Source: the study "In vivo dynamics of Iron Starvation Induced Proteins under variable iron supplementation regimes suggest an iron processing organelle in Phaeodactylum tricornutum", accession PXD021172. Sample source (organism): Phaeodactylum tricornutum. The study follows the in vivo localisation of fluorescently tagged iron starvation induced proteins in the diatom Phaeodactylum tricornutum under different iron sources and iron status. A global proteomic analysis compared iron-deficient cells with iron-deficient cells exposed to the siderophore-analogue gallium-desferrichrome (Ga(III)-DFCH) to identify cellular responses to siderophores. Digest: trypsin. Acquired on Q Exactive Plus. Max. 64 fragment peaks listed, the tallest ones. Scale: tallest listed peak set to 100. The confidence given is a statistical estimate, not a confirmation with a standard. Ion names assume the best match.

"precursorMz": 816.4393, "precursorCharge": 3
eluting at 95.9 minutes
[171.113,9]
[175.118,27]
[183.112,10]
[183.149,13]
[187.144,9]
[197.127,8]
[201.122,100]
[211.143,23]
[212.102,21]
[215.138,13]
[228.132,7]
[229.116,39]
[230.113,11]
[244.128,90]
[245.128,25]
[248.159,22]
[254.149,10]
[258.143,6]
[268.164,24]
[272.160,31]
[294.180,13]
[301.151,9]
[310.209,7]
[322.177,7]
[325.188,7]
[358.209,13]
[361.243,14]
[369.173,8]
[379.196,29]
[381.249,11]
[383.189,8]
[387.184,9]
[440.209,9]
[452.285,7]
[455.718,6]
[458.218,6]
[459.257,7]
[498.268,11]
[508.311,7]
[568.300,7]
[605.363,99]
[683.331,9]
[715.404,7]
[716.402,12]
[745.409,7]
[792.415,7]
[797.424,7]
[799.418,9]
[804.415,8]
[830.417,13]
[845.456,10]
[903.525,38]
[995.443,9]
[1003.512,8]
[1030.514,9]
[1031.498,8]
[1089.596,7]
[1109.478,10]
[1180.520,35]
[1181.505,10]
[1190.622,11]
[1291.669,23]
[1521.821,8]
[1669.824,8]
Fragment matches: 248.159 = y2; 361.243 = y3; 508.311 = y4; 605.363 = y5; 903.525 = y8; 1089.596 = y9; 1190.622 = y10; 1291.669 = y11; 229.116 = b2; 387.184 = b4; 458.218 = b5; 294.180 = y5-H2O 2+; 715.404 = y6-H2O; 716.402 = y6-NH3; 358.209 = y6-H2O 2+; 369.173 = b4-H2O; 440.209 = b5-H2O; 683.331 = b8-H2O; 201.122 = a2; 258.143 = a3; 171.113 = int. IG; 187.144 = int. TI-CO; 197.127 = int. TI-H2O; 212.102 = int. TQ-H2O; 215.138 = int. TI; 230.113 = int. TQ; 244.128 = int. TAA; 245.128 = int. PF; 254.149 = int. IGT-H2O; 272.160 = int. IGT; 301.151 = int. GTAA; 459.257 = int. PFLT
Likeliest peptide: DIGTAAATILTQTTE[Carbamidomethyl]GLQPFLTK
Confidence in the match: medium, 75%